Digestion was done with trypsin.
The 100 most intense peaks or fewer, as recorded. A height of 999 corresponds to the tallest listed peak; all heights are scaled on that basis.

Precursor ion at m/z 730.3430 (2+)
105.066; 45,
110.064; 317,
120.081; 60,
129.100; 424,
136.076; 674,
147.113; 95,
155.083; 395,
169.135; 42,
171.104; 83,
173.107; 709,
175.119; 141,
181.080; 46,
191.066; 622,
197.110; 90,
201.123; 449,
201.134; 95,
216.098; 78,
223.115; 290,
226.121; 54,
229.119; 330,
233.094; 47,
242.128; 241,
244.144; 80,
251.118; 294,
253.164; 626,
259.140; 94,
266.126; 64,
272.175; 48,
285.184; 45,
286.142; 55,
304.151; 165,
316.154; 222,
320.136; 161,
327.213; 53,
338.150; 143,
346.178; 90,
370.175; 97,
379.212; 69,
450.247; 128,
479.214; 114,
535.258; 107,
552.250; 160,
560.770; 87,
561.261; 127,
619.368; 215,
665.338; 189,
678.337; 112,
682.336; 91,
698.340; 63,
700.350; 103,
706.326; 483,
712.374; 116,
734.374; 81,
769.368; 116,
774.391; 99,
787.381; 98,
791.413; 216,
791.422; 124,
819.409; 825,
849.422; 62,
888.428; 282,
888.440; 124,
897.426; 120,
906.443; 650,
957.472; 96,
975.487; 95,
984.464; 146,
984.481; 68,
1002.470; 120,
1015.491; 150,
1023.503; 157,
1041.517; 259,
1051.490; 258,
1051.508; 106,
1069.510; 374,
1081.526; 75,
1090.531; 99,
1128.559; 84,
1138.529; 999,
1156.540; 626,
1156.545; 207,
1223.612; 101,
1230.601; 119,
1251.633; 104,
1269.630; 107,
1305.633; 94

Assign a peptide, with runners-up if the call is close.
GPSQAQHISYSLDG
Confidence: 99%

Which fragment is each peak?
191.066 = y2, 304.151 = y3, 1090.531 = y10, 1305.633 = y12, 155.083 = b2, 370.175 = b4, 706.326 = b7, 819.409 = b8, 906.443 = b9, 1069.510 = b10, 535.258 = b10(2+), 1156.540 = b11, 1269.630 = b12, 286.142 = y3-18, 1002.470 = y9-17, 552.250 = b6-17, 888.428 = b9-18, 1051.490 = b10-18, 1138.529 = b11-18, 1251.633 = b12-18, 678.337 = a7, 791.422 = a8, 1041.517 = a10, 201.123 = IS internal, 216.098 = SQ internal, 229.119 = LD internal, 266.126 = QH internal, 379.212 = QHI internal, 450.247 = AQHI internal, 479.214 = YSLD internal, 136.076 = imm. Y

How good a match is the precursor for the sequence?
The expected m/z is 730.3442, making the error -1.7 ppm.

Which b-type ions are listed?
b2, b4, b7, b8, b9, b10, b11 and b12.

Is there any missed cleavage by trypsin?
None were missed.